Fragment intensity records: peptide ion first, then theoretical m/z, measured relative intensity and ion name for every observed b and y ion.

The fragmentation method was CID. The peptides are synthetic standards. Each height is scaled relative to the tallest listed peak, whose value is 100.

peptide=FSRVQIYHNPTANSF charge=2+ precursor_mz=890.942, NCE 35
367.16 3 y3
391.21 3 b3
438.20 1 y4
490.28 1 b4
516.27 2 b8²⁺
539.25 1 y5
573.30 24 b9²⁺
582.28 1 y10²⁺
618.34 13 b5
636.30 57 y6
672.35 17 b11²⁺
695.84 1 y12²⁺
707.86 27 b12²⁺
731.42 35 b6
750.34 23 y7
764.89 42 b13²⁺
773.89 5 y13²⁺
808.40 38 b14²⁺
817.41 9 y14²⁺
894.48 4 b7
1031.54 49 b8
1050.46 25 y9
1145.59 100 b9
1163.55 5 y10
1242.64 3 b10
1291.61 2 y11
1343.69 1 b11
1390.68 2 y12
1414.72 5 b12

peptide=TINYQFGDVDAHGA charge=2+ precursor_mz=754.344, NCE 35
215.14 1 b2
284.14 4 y3
329.18 7 b3
355.17 4 y4
371.16 2 y8²⁺
470.20 12 y5
492.25 6 b4
508.73 4 y10²⁺
569.27 11 y6
590.26 2 y11²⁺
620.30 11 b5
647.28 44 y12²⁺
681.31 11 b12²⁺
684.29 9 y7
703.82 6 y13²⁺
709.82 100 b13²⁺
741.32 27 y8
767.37 3 b6
824.39 2 b7
888.38 41 y9
939.42 5 b8
1016.44 17 y10
1038.49 6 b9
1153.52 3 b10
1179.51 12 y11
1224.55 1 b11
1293.55 15 y12
1361.61 1 b12
1418.63 1 b13

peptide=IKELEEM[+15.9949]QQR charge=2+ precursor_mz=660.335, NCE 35
242.19 18 b2
303.18 7 y2
307.18 1 b5²⁺
354.16 3 y5²⁺
371.23 27 b3
431.24 11 y3
475.22 1 y7²⁺
484.31 11 b4
509.25 1 b8²⁺
539.75 1 y8²⁺
573.28 1 b9²⁺
578.27 22 y4
603.79 58 y9²⁺
613.36 19 b5
707.31 48 y5
742.40 12 b6
836.36 50 y6
889.43 6 b7
949.44 56 y7
1017.49 4 b8
1078.48 100 y8
1145.55 9 b9
1206.58 1 y9

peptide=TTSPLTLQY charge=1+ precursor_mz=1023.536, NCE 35
290.13 1 b3
310.14 2 y2
387.19 1 b4
423.22 2 y3
500.27 4 b5
524.27 6 y4
601.32 9 b6
637.36 1 y5
714.40 30 b7
734.41 100 y6
821.44 36 y7
842.46 51 b8
922.49 1 y8

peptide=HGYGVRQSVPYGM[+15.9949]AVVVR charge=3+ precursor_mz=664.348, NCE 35
187.13 17 y3²⁺
195.09 10 b2
272.18 17 y5²⁺
274.19 5 y2
345.70 10 y6²⁺
358.15 8 b3
373.26 9 y3
374.21 6 y7²⁺
415.17 4 b4
443.22 20 b8²⁺
472.32 23 y4
492.75 98 b9²⁺
504.27 98 y9²⁺
514.24 11 b5
541.28 42 b10²⁺
543.36 19 y5
597.32 10 y11²⁺
622.81 29 b11²⁺
661.35 1 y12²⁺
670.34 2 b6
690.40 8 y6
739.40 3 y13²⁺
747.42 23 y7
760.36 14 b14²⁺
798.40 5 b7
809.89 11 b15²⁺
817.45 45 y15²⁺
885.43 6 b8
898.98 28 y16²⁺
908.96 8 b17²⁺
910.48 39 y8
927.49 100 y17²⁺
984.50 52 b9
1007.53 52 y9
1081.55 10 b10
1106.60 2 y10
1244.62 1 b11
1633.88 2 y15

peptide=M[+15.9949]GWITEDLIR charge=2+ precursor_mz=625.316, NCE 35
175.12 1 y1
205.06 2 b2
288.20 4 y2
323.18 1 y5²⁺
391.14 67 b3
401.29 4 y3
430.25 1 y7²⁺
504.23 17 b4
516.31 9 y4
523.29 4 y8²⁺
605.28 5 b5
645.36 14 y5
734.32 3 b6
746.40 74 y6
849.34 3 b7
859.49 100 y7
962.43 3 b8
1045.57 12 y8
1075.51 6 b9
1102.59 3 y9

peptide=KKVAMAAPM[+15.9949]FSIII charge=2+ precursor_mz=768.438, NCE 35
245.19 2 y2
257.20 1 b2
356.27 1 b3
358.27 1 y3
399.24 1 b8²⁺
427.30 2 b4
445.30 1 y4
472.76 1 b9²⁺
546.29 1 b10²⁺
558.34 4 b5
589.81 5 b11²⁺
592.37 3 y5
629.38 9 b6
646.35 46 b12²⁺
700.42 14 b7
702.89 100 b13²⁺
704.39 5 y13²⁺
797.47 1 b8
836.46 10 y7
907.50 4 y8
944.51 1 b9
978.53 1 y9
1091.57 2 b10
1109.57 1 y10
1178.61 2 b11
1180.61 1 y11
1279.68 1 y12
1291.69 4 b12
1407.77 1 y13

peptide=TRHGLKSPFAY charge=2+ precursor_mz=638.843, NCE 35
182.08 2 y1
253.12 2 y2
258.16 10 b2
283.16 1 b5²⁺
347.21 1 b6²⁺
395.21 6 b3
400.19 4 y3
413.23 1 y7²⁺
439.25 3 b8²⁺
452.24 6 b4
497.24 22 y4
510.27 3 y9²⁺
512.79 30 b9²⁺
548.31 100 b10²⁺
565.32 22 b5
584.27 18 y5
588.32 5 y10²⁺
693.42 47 b6
712.37 7 y6
780.45 14 b7
825.45 2 y7
877.50 1 b8
882.47 3 y8
1019.53 10 y9
1024.57 2 b9
1095.61 3 b10